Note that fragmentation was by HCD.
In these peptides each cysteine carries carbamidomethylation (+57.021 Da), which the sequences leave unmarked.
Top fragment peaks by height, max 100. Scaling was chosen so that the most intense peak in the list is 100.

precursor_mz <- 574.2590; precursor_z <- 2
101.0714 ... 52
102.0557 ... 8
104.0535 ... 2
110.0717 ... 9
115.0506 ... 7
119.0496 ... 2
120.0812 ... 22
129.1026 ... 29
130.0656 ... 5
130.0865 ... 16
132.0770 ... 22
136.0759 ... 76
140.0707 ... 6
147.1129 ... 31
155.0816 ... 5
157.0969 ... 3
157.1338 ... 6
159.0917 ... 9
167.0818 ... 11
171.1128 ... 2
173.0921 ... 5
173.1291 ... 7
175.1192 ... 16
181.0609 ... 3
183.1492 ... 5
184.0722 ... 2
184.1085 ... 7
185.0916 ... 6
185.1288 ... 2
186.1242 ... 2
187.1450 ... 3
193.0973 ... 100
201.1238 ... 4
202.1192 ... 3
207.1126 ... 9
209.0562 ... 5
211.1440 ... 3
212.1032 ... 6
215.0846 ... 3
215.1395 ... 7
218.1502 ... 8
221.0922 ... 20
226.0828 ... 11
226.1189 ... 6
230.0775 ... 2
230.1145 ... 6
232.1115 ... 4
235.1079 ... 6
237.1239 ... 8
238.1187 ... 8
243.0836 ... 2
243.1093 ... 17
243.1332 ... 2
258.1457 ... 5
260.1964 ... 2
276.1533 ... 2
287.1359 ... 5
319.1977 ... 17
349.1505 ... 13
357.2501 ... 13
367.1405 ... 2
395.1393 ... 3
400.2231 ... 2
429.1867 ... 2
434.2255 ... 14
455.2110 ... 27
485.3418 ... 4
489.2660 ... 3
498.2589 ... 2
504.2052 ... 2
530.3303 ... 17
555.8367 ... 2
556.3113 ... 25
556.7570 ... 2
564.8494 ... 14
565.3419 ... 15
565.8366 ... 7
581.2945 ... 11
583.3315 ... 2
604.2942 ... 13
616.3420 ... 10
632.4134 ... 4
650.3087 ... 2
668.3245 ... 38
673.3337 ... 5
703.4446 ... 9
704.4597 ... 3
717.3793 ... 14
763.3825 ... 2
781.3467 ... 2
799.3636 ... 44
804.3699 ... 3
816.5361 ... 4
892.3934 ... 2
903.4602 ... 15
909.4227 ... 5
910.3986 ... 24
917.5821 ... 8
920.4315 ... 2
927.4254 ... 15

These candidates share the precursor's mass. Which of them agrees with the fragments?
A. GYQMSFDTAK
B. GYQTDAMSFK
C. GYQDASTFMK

It's A: GYQMSFDTAK. Matches among the b and y ions: 10 for A, 5 for B and 5 for C.

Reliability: 99%
Peaks accounted for:
m/z 193.0973: a2
m/z 136.0759: imm(Y)
m/z 101.0714: imm(Q)
m/z 799.3636: y7
m/z 668.3245: y6
m/z 147.1129: y1
m/z 129.1026: y1-H2O
m/z 455.2110: y8-H2O^2
m/z 910.3986: y8-NH3
m/z 120.0812: imm(F)
m/z 221.0922: b2
m/z 319.1977: y3
m/z 130.0865: y1-NH3
m/z 927.4254: y8
m/z 434.2255: y4
m/z 349.1505: b3
m/z 581.2945: y5
m/z 207.1126: internal-SF-CO
m/z 218.1502: y2
m/z 235.1079: internal-SF
m/z 909.4227: y8-H2O
m/z 155.0816: internal-TA-H2O
m/z 173.0921: internal-TA
m/z 201.1238: y2-NH3
m/z 104.0535: imm(M)
m/z 650.3087: y6-H2O